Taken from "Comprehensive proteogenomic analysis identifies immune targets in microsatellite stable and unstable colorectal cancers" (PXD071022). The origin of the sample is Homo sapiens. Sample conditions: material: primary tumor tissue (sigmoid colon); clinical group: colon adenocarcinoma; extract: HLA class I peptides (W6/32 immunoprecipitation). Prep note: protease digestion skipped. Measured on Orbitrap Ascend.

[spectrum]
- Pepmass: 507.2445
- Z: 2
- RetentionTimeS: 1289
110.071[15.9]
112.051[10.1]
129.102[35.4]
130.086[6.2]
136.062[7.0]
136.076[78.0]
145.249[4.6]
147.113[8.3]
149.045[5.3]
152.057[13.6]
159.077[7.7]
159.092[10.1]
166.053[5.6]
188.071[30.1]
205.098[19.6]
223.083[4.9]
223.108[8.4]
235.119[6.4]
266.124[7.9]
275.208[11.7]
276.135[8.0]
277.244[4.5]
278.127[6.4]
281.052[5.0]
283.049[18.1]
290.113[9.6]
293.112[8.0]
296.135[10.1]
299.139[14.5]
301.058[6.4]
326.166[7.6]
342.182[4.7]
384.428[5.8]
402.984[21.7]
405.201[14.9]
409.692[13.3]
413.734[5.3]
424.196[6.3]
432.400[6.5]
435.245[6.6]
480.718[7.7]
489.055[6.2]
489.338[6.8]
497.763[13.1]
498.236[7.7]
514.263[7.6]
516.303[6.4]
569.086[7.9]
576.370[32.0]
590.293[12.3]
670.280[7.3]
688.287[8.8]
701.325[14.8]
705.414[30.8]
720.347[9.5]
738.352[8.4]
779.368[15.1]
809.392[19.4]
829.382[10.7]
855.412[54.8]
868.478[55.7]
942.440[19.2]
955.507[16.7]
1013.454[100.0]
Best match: ASHQGKEAW (99%)
Mods: none
Backbone bonds with an ion: 6 of 8
From protein: Protein Daple (CCDC88C, Q9P219)
Position in protein: 1033-1041
Species: Homo sapiens
Precursor neutral mass: 1012.474 Da
Order taken from the database: G5-E7
Fragment assignments: immonium H (110.071) | b(2) (159.077) | immonium W (159.092) | y(1) (205.098) | y(2) (276.135) | b(3)-H2O (278.127) | b(3) (296.135) | b(8)²⁺ (405.201) | b(4) (424.196) | precursor-H2O²⁺ (498.236) | y(5) (590.293) | y(6)-NH3 (701.325) | b(7)-H2O (720.347) | b(7) (738.352) | b(8) (809.392) | y(7) (855.412) | y(8) (942.440)